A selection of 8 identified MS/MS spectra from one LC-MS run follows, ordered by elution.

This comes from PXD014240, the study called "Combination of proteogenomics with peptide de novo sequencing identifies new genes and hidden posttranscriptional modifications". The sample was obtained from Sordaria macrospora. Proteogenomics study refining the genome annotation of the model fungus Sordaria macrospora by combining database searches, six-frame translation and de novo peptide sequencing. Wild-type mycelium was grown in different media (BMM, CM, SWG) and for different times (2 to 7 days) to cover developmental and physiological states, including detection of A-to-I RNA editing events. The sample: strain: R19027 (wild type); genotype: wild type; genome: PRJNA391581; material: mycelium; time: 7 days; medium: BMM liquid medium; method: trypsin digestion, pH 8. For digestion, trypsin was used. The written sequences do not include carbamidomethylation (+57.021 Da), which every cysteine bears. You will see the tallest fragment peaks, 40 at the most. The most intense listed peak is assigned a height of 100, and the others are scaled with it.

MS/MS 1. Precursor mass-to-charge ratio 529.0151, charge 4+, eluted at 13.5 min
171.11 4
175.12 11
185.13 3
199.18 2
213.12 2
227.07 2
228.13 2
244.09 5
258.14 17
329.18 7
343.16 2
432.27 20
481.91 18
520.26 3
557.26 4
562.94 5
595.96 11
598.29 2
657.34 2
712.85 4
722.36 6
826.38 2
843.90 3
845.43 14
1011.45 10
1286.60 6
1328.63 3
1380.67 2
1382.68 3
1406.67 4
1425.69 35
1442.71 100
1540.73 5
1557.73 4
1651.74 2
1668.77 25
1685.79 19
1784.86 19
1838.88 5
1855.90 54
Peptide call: SGLAVQDPSQREPNSDTRR
How sure: highly likely
Chemical formula: C84H141N31O33; Bond coverage: 7 of 18; From protein: UBX domain-containing protein 1 (SMACR_03176, A0A8S8ZYP6); Species: Sordaria macrospora
Matched peaks: {"1442.71": "y12", "1855.90": "y16", "1425.69": "y12-NH3", "1668.77": "y14-NH3", "432.27": "y3", "1784.86": "y15", "1685.79": "y14", "258.14": "b3", "175.12": "y1", "329.18": "b4", "244.09": "internal QD", "1838.88": "y16-NH3", "1557.73": "y13", "712.85": "y12-H2O²⁺", "171.11": "internal GL", "1328.63": "y11-NH3", "185.13": "internal LA", "343.16": "internal VQD", "598.29": "internal PSQRE", "228.13": "internal VQ"}

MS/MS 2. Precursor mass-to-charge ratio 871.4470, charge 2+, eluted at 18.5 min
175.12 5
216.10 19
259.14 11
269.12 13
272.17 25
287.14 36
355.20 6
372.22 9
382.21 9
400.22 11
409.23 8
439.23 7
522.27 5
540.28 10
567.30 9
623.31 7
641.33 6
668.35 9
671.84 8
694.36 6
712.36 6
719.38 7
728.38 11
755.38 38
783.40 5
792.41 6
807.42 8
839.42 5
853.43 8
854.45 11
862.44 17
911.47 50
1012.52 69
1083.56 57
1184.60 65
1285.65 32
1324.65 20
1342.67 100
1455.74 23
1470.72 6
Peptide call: SAGALGTTATGVSTGTHPR
How sure: almost certain
Chemical formula: C71H120N24O27; Bond coverage: 16 of 18; From protein: Uncharacterized protein (SMACR_08821, A0A8S8ZIH0); Species: Sordaria macrospora
Matched peaks: {"1342.67": "y14", "1012.52": "y10", "1184.60": "y12", "1083.56": "y11", "911.47": "y9", "755.38": "y7", "287.14": "b4", "1285.65": "y13", "272.17": "y2", "1455.74": "y15", "1324.65": "y14-H2O", "216.10": "b3", "862.44": "p-H2O²⁺", "269.12": "b4-H2O", "854.45": "y8", "259.14": "a4", "728.38": "y15²⁺", "400.22": "b5", "540.28": "b7-H2O", "382.21": "b5-H2O", "668.35": "y6", "567.30": "y5", "372.22": "a5", "671.84": "y14²⁺", "409.23": "y3", "439.23": "b6-H2O", "719.38": "y15-H2O²⁺", "712.36": "b9-H2O", "1470.72": "b17", "641.33": "b8-H2O", "792.41": "y17²⁺", "783.40": "y17-H2O²⁺", "175.12": "y1"}

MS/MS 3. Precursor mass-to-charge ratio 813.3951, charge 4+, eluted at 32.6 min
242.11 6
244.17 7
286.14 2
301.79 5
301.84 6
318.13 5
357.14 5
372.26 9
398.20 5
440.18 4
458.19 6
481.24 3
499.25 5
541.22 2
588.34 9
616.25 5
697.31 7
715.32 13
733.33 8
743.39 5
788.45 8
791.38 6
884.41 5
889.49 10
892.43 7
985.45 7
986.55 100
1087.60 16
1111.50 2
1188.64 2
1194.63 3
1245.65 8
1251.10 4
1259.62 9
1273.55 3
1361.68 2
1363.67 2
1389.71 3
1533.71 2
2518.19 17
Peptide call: TDTGTTGVPSLKDNNDTGSGSGTTPTSITDKPK
How sure: highly likely
Chemical formula: C132H220N38O57; Bond coverage: 12 of 32; From protein: Uncharacterized protein (SMACR_02341, A0A8S8ZX69); Species: Sordaria macrospora
Matched peaks: {"986.55": "y9", "2518.19": "y25", "1087.60": "y10", "715.32": "b8-H2O", "889.49": "y8", "1259.62": "y25²⁺", "588.34": "y5", "372.26": "y3", "788.45": "y7", "1245.65": "y12", "733.33": "b8", "244.17": "y2", "458.19": "b5-H2O", "616.25": "b7-H2O", "357.14": "b4-H2O", "318.13": "b3", "1251.10": "y25-NH3²⁺", "1389.71": "y14", "1188.64": "y11", "286.14": "internal PTS"}

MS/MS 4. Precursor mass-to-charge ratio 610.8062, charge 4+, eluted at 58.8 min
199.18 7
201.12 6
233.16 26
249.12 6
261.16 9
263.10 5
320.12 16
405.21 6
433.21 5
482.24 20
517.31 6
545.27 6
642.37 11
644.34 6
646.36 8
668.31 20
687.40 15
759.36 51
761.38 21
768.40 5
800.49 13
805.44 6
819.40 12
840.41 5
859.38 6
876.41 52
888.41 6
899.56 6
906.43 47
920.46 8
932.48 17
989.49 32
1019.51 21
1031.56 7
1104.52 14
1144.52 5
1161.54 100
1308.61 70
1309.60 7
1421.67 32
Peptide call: KNNTSVDFILFGDIDDENQKK
How sure: almost certain
Chemical formula: C106H166N28O38; Bond coverage: 13 of 20; From protein: VWFA domain-containing protein (SMACR_00467, A0A8S9A381); Species: Sordaria macrospora
Matched peaks: {"1161.54": "y10", "1308.61": "y11", "876.41": "y7", "759.36": "b7", "906.43": "b8", "1421.67": "y12", "989.49": "y8", "233.16": "internal FI-CO", "761.38": "y6", "1019.51": "b9", "320.12": "internal FGD", "1104.52": "y9", "261.16": "internal FI", "646.36": "y5", "644.34": "b6", "859.38": "y7-NH3", "545.27": "b5", "888.41": "b8-H2O", "517.31": "y4", "263.10": "internal DF", "433.21": "internal LFGD", "1144.52": "y10-NH3", "840.41": "b15²⁺"}

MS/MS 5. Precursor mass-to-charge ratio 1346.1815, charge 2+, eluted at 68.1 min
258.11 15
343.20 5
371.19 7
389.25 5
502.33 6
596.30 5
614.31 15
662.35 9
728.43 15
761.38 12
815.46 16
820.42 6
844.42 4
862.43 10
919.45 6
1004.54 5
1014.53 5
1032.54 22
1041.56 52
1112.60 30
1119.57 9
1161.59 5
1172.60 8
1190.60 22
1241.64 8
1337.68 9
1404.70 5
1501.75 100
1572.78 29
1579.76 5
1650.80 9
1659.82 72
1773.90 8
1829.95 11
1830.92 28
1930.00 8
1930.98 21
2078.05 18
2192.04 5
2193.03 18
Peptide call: AGEIKDFTGISAPYEAPESPEITIR
How sure: almost certain
Chemical formula: C120H187N29O41; Bond coverage: 17 of 24; From protein: Adenylyl-sulfate kinase (SMACR_08456, A0A8S8ZC33); Species: Sordaria macrospora
Matched peaks: {"1501.75": "y13", "1659.82": "y15", "1041.56": "y9", "1112.60": "y10", "1572.78": "y14", "1190.60": "b12", "1032.54": "b10", "1930.98": "y18", "2078.05": "y19", "815.46": "y7", "258.11": "b3", "614.31": "b6", "728.43": "y6", "761.38": "b7", "862.43": "b8", "1650.80": "b16", "1337.68": "p-NH3²⁺", "1119.57": "b11", "1172.60": "b12-H2O", "1241.64": "y11", "371.19": "b4", "919.45": "b9", "502.33": "y4", "596.30": "b6-H2O", "343.20": "a4", "1004.54": "a10", "1579.76": "b15", "389.25": "y3", "1404.70": "y12", "1014.53": "b10-H2O", "844.42": "b8-H2O"}

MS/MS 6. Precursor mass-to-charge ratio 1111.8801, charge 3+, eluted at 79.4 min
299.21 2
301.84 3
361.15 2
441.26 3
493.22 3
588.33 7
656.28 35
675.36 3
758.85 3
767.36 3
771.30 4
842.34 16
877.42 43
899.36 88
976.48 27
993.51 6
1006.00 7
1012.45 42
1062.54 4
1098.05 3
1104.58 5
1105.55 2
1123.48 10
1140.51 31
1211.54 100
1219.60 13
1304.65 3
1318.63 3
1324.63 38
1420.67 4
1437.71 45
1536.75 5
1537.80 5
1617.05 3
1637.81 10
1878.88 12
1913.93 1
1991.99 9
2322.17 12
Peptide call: RVANFSSDVKDAENYTVLLAQIGADYGCTR
How sure: almost certain
Chemical formula: C143H225N41O49S; Bond coverage: 20 of 29; From protein: Fimbrin (SMACR_06170, A0A8S8ZRL9); Species: Sordaria macrospora
Matched peaks: {"1211.54": "y11", "899.36": "y8", "1437.71": "y13", "877.42": "b8", "1012.45": "y9", "1324.63": "y12", "656.28": "y5", "1140.51": "y10", "976.48": "b9", "842.34": "y7", "1219.60": "b11", "2322.17": "b21", "1878.88": "b17-H2O", "1637.81": "y15", "1123.48": "y10-NH3", "1991.99": "b18-H2O", "588.33": "b5", "1536.75": "y14", "1104.58": "b10", "771.30": "y6", "1420.67": "y13-NH3", "767.36": "b14²⁺", "758.85": "b14-NH3²⁺", "493.22": "y4", "441.26": "b4", "675.36": "b6"}

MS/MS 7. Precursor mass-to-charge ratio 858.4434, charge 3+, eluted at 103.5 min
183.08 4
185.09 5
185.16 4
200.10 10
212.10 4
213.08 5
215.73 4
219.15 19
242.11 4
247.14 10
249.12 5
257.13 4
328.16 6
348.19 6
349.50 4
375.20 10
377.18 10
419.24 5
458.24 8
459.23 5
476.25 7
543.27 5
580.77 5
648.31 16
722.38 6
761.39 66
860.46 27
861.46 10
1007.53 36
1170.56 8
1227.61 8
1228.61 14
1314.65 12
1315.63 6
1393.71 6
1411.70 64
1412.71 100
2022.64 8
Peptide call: FVQTFVLAQQPSGYFVLNDMLR
How sure: almost certain
Chemical formula: C120H181N29O32S; Bond coverage: 12 of 21; From protein: Uncharacterized protein (SMACR_01977, A0A8S8ZPR4); Species: Sordaria macrospora
Matched peaks: {"1412.71": "y12 isotope", "761.39": "y6", "1411.70": "y12", "1007.53": "y8", "860.46": "y7", "219.15": "a2", "648.31": "y5", "1314.65": "y11", "375.20": "b3", "247.14": "b2", "200.10": "internal AQ", "377.18": "internal QTF", "1227.61": "y10", "458.24": "b4-H2O", "476.25": "b4", "722.38": "b6", "328.16": "internal AQQ", "249.12": "internal TF", "419.24": "y3", "185.09": "internal PS", "242.11": "internal PSG", "257.13": "internal QQ"}

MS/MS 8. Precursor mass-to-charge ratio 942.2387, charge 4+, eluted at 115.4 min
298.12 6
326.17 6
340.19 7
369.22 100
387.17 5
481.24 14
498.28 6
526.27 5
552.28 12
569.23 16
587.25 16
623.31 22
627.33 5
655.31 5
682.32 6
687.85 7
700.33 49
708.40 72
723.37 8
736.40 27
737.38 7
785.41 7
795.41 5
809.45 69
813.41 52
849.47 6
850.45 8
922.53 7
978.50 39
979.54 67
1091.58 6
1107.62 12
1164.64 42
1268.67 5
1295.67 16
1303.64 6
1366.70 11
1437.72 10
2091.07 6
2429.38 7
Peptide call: EWEAALLPPSAQAAINQPLDAAAAAMGQGITPLEPPR
How sure: highly likely
Chemical formula: C167H265N45O52S; Bond coverage: 13 of 36; From protein: DUF8004 domain-containing protein (SMACR_00602, A0A8S8ZHC0); Species: Sordaria macrospora
Matched peaks: {"369.22": "y3", "708.40": "y6", "809.45": "y7", "979.54": "y9", "813.41": "b7", "700.33": "b6", "1164.64": "y11", "1295.67": "y12", "587.25": "b5", "569.23": "b5-H2O", "481.24": "y4-NH3", "1107.62": "y10", "552.28": "internal PPSAQA", "1366.70": "y13", "340.19": "internal PLE", "785.41": "a7", "922.53": "y8", "326.17": "internal PLD", "298.12": "b2-H2O", "498.28": "y4", "682.32": "b6-H2O", "387.17": "internal WEA", "795.41": "b7-H2O"}